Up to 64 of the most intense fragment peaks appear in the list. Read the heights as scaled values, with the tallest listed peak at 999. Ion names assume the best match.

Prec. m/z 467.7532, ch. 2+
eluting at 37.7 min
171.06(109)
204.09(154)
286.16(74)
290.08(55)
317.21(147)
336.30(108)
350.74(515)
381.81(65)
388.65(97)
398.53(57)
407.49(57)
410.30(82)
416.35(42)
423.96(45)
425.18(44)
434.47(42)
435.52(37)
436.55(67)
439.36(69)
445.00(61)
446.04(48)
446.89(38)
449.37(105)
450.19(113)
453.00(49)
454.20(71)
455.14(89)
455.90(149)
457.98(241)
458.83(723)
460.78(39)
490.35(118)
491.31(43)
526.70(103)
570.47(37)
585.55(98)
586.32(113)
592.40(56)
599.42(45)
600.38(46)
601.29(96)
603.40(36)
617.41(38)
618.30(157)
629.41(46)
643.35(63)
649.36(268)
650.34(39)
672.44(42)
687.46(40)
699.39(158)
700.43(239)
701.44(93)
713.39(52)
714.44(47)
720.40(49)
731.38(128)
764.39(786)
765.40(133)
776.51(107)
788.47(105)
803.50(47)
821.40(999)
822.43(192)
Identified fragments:
ion	m/z
y8	821.40
y7	764.39
precursor-18^2+	458.83
y6	649.36
y8 13C	822.43
b6	618.30
y2	204.09
y3	317.21
y7 13C	765.40
b7	731.38
b2	171.06
b8	788.47
b6-17	601.29
b3	286.16
b5-17	454.20
y5	592.40
b7-18	713.39
y6 13C	650.34
Top candidate: IGDGQFLGK, probability 99%
Elemental formula: C42H67N11O13 | Mass error: -0.1 ppm | Backbone bonds with an ion: 7 of 8 | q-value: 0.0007 | Protein match: PmbA protein (SAMN02745229_00646, A0A1M5TWX6) | Protein positions: 55-63

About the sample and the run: Recorded for this sample: medium: YCFA medium. The digesting enzyme was trypsin. Dissociation method: CID. Fragment masses are of low resolution, good to about 0.5 m/z.